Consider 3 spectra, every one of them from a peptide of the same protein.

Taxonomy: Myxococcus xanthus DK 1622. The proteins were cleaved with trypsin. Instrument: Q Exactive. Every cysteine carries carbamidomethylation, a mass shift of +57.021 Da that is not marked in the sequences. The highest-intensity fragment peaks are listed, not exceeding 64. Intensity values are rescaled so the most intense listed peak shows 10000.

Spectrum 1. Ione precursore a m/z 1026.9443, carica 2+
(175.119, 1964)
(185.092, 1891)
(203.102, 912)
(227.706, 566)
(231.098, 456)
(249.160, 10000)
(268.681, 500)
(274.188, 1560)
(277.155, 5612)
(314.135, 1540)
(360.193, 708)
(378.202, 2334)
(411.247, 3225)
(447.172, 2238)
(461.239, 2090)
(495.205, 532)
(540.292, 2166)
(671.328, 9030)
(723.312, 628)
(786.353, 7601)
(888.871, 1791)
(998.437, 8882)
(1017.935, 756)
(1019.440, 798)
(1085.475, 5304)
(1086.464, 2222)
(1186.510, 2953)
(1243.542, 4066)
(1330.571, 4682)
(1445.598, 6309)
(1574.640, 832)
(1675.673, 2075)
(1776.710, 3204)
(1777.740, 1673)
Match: YITTEDSGTSPDDMEHVR [high, 99%]
Fragment ions:
(175.119, 1964) (y1)
(185.092, 1891) (internal SP)
(203.102, 912) (internal TT)
(227.706, 566) (?)
(231.098, 456) (internal TE)
(249.160, 10000) (a2)
(268.681, 500) (?)
(274.188, 1560) (y2)
(277.155, 5612) (b2)
(314.135, 1540) (?)
(360.193, 708) (b3-18)
(378.202, 2334) (b3)
(411.247, 3225) (y3)
(447.172, 2238) (internal TTED)
(461.239, 2090) (b4-18)
(495.205, 532) (?)
(540.292, 2166) (y4)
(671.328, 9030) (y5)
(723.312, 628) (b6)
(786.353, 7601) (y6)
(888.871, 1791) (y16(2+))
(998.437, 8882) (y8)
(1017.935, 756) (parent-18(2+))
(1019.440, 798) (?)
(1085.475, 5304) (y9)
(1086.464, 2222) (?)
(1186.510, 2953) (y10)
(1243.542, 4066) (y11)
(1330.571, 4682) (y12)
(1445.598, 6309) (y13)
(1574.640, 832) (y14)
(1675.673, 2075) (y15)
(1776.710, 3204) (?)
(1777.740, 1673) (?)

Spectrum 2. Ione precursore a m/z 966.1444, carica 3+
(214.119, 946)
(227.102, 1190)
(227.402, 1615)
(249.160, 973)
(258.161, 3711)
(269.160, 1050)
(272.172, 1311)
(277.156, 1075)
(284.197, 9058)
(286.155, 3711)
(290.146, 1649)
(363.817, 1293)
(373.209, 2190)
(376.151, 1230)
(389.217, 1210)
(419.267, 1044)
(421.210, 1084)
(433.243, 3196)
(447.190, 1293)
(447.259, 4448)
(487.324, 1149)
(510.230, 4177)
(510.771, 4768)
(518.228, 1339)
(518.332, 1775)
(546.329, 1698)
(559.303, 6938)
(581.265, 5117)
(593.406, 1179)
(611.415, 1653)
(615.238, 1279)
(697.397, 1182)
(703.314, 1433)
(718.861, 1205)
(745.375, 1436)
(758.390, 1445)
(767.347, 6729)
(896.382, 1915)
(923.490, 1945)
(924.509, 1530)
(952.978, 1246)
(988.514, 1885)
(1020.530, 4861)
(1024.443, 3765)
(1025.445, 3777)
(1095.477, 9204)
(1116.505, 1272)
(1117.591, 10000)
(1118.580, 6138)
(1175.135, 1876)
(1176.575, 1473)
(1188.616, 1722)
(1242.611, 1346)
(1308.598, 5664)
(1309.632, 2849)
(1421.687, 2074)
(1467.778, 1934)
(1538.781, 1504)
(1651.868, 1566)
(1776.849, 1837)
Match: GILYVPDYAANAGGLINVAQEWAGYDR [high, 99%]
Fragment ions:
(214.119, 946) (?)
(227.102, 1190) (?)
(227.402, 1615) (?)
(249.160, 973) (?)
(258.161, 3711) (?)
(269.160, 1050) (?)
(272.172, 1311) (?)
(277.156, 1075) (?)
(284.197, 9058) (b3)
(286.155, 3711) (?)
(290.146, 1649) (y2)
(363.817, 1293) (?)
(373.209, 2190) (?)
(376.151, 1230) (internal PDY)
(389.217, 1210) (?)
(419.267, 1044) (a4)
(421.210, 1084) (?)
(433.243, 3196) (?)
(447.190, 1293) (internal PDYA)
(447.259, 4448) (b4)
(487.324, 1149) (?)
(510.230, 4177) (y4)
(510.771, 4768) (?)
(518.228, 1339) (internal PDYAA)
(518.332, 1775) (a5)
(546.329, 1698) (b5)
(559.303, 6938) (?)
(581.265, 5117) (y5)
(593.406, 1179) (?)
(611.415, 1653) (?)
(615.238, 1279) (?)
(697.397, 1182) (?)
(703.314, 1433) (?)
(718.861, 1205) (?)
(745.375, 1436) (?)
(758.390, 1445) (?)
(767.347, 6729) (y6)
(896.382, 1915) (y7)
(923.490, 1945) (?)
(924.509, 1530) (?)
(952.978, 1246) (?)
(988.514, 1885) (?)
(1020.530, 4861) (?)
(1024.443, 3765) (y8)
(1025.445, 3777) (y8 iso1)
(1095.477, 9204) (y9)
(1116.505, 1272) (?)
(1117.591, 10000) (?)
(1118.580, 6138) (?)
(1175.135, 1876) (?)
(1176.575, 1473) (?)
(1188.616, 1722) (?)
(1242.611, 1346) (?)
(1308.598, 5664) (y11)
(1309.632, 2849) (?)
(1421.687, 2074) (y12)
(1467.778, 1934) (?)
(1538.781, 1504) (?)
(1651.868, 1566) (?)
(1776.849, 1837) (?)

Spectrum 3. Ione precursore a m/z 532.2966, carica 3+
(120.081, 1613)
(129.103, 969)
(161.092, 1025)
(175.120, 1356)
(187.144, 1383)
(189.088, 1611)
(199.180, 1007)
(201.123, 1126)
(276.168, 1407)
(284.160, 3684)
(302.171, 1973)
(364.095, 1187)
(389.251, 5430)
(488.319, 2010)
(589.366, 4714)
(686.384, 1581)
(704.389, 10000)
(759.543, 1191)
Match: TSLIFDTIDTVLTR [high, 99%]
Fragment ions:
(120.081, 1613) (immonium F)
(129.103, 969) (?)
(161.092, 1025) (a2)
(175.120, 1356) (y1)
(187.144, 1383) (?)
(189.088, 1611) (b2)
(199.180, 1007) (?)
(201.123, 1126) (internal SL)
(276.168, 1407) (y2)
(284.160, 3684) (b3-18)
(302.171, 1973) (b3)
(364.095, 1187) (?)
(389.251, 5430) (y3)
(488.319, 2010) (y4)
(589.366, 4714) (y5)
(686.384, 1581) (y6-18)
(704.389, 10000) (y6)
(759.543, 1191) (?)

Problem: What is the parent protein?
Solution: Glu/Leu/Phe/Val dehydrogenase family protein (MXAN_1074, Q1DDD9).

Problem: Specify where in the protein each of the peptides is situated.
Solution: YITTEDSGTSPDDMEHVR (111-128), GILYVPDYAANAGGLINVAQEWAGYDR (275-301), TSLIFDTIDTVLTR (308-321).

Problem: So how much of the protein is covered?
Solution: They account for 59 of the protein's 343 residues (17%).